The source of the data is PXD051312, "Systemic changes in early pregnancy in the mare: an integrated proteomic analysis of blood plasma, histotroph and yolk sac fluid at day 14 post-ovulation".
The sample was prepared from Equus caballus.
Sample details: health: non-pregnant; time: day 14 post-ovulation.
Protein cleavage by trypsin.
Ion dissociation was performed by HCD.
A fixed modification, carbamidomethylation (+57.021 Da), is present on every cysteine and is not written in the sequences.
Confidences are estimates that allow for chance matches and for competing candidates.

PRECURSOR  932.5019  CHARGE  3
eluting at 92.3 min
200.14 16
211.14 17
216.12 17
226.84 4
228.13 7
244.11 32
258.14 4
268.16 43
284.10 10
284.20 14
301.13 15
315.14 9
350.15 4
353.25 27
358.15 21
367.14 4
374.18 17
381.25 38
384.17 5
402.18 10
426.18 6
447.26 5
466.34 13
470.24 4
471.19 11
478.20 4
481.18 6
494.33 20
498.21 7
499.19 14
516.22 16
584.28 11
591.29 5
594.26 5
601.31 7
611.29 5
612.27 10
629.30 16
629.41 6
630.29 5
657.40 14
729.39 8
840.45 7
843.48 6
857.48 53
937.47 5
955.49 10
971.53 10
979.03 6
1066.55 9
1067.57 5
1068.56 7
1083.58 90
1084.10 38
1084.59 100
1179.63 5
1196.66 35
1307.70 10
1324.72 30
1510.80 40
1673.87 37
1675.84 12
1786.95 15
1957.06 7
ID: SAGWNIPIGLLYWQLPEPRESLQK
Confidence: fairly high
Modifications: none
Elemental formula: C131H199N33O35
Calculated monoisotopic mass: 2794.4806 Da
Error: +1.2 ppm
Bond coverage: 11 of 23
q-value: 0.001
Order not shown by the fragments: S1-W4, P7-I8, G9-L10, P16-E17, P18-K24
Peak labels:
200.14 16 internal-NI-CO
211.14 17 internal-IP
216.12 17 n/a
226.84 4 n/a
228.13 7 internal-NI
244.11 32 internal-GW
258.14 4 y2-NH3
268.16 43 internal-PIG
284.10 10 n/a
284.20 14 internal-IGL
301.13 15 internal-WN
315.14 9 internal-WQ
350.15 4 internal-YW
353.25 27 n/a
358.15 21 internal-GWN
367.14 4 n/a
374.18 17 a4
381.25 38 internal-IPIG
384.17 5 b4-H2O
402.18 10 b4
426.18 6 n/a
447.26 5 internal-GLLY
466.34 13 n/a
470.24 4 internal-PRES
471.19 11 n/a
478.20 4 n/a
481.18 6 n/a
494.33 20 internal-PIGLL
498.21 7 b5-H2O
499.19 14 b5-NH3
516.22 16 b5
584.28 11 n/a
591.29 5 n/a
594.26 5 n/a
601.31 7 a6
611.29 5 b6-H2O
612.27 10 b6-NH3
629.30 16 b6
629.41 6 n/a
630.29 5 n/a
657.40 14 internal-PIGLLY
729.39 8 n/a
840.45 7 y7-NH3
843.48 6 n/a
857.48 53 y7
937.47 5 n/a
955.49 10 n/a
971.53 10 n/a
979.03 6 y16^2+
1066.55 9 y9-NH3
1067.57 5 n/a
1068.56 7 n/a
1083.58 90 y9
1084.10 38 y18^2+
1084.59 100 y9 iso1
1179.63 5 y10-NH3
1196.66 35 y10
1307.70 10 y11-NH3
1324.72 30 y11
1510.80 40 y12
1673.87 37 y13
1675.84 12 n/a
1786.95 15 y14
1957.06 7 y16